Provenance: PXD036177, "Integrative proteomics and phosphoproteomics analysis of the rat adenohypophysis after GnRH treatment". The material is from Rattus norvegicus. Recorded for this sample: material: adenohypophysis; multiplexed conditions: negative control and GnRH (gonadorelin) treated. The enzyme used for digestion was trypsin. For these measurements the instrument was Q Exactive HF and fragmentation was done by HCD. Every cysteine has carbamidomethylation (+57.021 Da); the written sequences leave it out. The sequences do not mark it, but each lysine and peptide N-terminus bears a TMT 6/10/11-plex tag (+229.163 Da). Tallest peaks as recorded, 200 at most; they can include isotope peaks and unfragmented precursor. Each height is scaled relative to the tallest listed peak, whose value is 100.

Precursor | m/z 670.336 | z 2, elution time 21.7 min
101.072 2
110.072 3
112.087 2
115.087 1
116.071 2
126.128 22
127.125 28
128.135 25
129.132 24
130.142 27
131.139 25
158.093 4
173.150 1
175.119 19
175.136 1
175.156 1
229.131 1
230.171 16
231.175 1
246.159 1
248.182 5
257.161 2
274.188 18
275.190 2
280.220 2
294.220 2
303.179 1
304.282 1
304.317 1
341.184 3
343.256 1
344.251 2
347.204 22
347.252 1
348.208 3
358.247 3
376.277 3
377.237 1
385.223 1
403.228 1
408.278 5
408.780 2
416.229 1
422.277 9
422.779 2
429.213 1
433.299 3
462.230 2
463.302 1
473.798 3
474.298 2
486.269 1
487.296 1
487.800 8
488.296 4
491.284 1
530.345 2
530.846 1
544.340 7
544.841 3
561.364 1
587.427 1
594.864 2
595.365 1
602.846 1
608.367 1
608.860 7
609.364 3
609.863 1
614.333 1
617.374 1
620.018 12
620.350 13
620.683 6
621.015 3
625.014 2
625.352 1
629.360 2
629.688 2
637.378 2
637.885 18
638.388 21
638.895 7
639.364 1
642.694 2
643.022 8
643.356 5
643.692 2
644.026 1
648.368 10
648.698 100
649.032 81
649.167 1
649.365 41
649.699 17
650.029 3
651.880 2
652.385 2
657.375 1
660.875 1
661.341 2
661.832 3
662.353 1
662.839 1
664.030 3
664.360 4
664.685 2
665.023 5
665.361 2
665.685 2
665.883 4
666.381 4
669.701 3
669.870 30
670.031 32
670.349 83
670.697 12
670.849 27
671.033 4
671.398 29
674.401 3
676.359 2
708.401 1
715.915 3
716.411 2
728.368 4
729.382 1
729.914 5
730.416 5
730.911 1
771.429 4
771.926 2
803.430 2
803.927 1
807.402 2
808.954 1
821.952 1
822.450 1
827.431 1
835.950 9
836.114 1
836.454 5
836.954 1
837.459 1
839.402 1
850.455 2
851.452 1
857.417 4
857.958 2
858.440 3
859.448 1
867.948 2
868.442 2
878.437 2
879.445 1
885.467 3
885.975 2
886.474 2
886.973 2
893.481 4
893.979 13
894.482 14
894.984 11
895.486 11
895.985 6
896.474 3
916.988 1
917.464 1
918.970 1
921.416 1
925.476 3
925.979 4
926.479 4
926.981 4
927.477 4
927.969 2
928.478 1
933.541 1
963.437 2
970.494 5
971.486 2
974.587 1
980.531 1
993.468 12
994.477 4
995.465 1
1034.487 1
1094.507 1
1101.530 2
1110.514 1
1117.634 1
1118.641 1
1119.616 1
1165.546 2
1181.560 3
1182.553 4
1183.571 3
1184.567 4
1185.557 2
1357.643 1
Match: FNQGMAN(+0.98)TAR (good, 85%)
Elemental formula: C53[13C]4H91N16[15N]O18S
Theoretical neutral mass: 1338.6553 Da
Explained intensity: 22%
Bonds covered: 8 of 9
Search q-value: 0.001
Organism: Rattus norvegicus
Observed mass: 1338.657 Da
Annotation:
- 101.072: immonium Q
- 112.087: immonium R-NH3
- 126.128: reporter
- 127.125: reporter
- 128.135: reporter
- 129.132: reporter
- 130.142: reporter
- 131.139: reporter
- 158.093: y_1-NH3
- 175.119: y_1
- 229.131: y_2-NH3
- 230.171: tag ion
- 231.175: tag ion isotope
- 246.159: y_2
- 347.204: y_3
- 348.208: y_3 isotope
- 377.237: b_1
- 462.230: y_4
- 491.284: b_2
- 648.368: a_4
- 661.341: prec-H2O 2+
- 661.832: prec-NH3 2+
- 676.359: b_4
- 807.402: b_5
- 878.437: b_6
- 879.445: b_6 isotope
- 963.437: y_9
- 993.468: b_7
- 994.477: b_7 isotope
- 1094.507: b_8
- 1165.546: b_9